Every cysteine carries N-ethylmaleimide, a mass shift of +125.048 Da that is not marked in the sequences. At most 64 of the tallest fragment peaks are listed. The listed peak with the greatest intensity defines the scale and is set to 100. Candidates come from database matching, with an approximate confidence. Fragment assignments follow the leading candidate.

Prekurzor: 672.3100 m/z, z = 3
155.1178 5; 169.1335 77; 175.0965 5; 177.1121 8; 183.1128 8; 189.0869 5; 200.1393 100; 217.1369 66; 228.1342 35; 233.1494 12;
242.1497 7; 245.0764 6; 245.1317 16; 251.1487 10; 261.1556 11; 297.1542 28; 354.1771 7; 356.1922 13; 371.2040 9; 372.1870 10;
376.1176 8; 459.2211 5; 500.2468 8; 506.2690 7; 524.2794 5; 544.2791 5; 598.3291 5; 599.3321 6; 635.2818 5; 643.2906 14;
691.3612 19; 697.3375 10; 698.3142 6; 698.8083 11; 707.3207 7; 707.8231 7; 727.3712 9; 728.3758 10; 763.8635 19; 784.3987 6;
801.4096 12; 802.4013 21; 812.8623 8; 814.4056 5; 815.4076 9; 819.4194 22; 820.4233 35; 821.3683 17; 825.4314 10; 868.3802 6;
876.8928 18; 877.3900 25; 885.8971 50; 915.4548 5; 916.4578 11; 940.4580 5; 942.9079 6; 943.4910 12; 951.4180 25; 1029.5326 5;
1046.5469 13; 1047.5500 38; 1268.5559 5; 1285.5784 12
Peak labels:
  217.1369 a2
  245.1317 b2
  261.1556 y2
  371.2040 y3-H2O
  372.1870 y3-NH3
  376.1176 internal-MED
  643.2906 y11 2+
  697.3375 y6
  698.3142 y12-H2O 2+
  698.8083 y12-NH3 2+
  707.3207 y12 2+
  707.8231 y12 2+ isotope
  763.8635 y13 2+
  812.8623 y14-NH3 2+
  821.3683 y14 2+
  825.4314 y7
  876.8928 y15-H2O 2+
  877.3900 y15-NH3 2+
  885.8971 y15 2+
  940.4580 y8
  942.9079 y16-NH3 2+
  951.4180 y16 2+
  1268.5559 y11-NH3
  1285.5784 y11
Peptide call: LMEDLQSEEDKGNHQNK (0.99)
Modifications: none
Elemental formula: C81H131N25O33S
Error: +1.0 ppm
Share of listed intensity explained: 38%
Bond coverage: 10 of 16
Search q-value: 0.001
Protein match: Myosin-4 (unc-54, P02566)
Residues: 1015-1031
Measured neutral mass: 2013.908 Da

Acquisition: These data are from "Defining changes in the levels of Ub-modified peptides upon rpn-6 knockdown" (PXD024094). This one is from Caenorhabditis elegans. Worms lysed in urea, trypsin digested, diGly (K-ε-GG) antibody enrichment of Ub-peptides, C18 StageTip cleanup, label-free LC-MS/MS on Q Exactive Plus. Recorded for this sample: material: whole worms; genotype: wild type; time: day 5 of adulthood; extract: diGly (K-ε-GG) peptide enrichment; treatment: vector RNAi (control). Proteins were subjected to digestion with trypsin. Method used for fragmentation: HCD.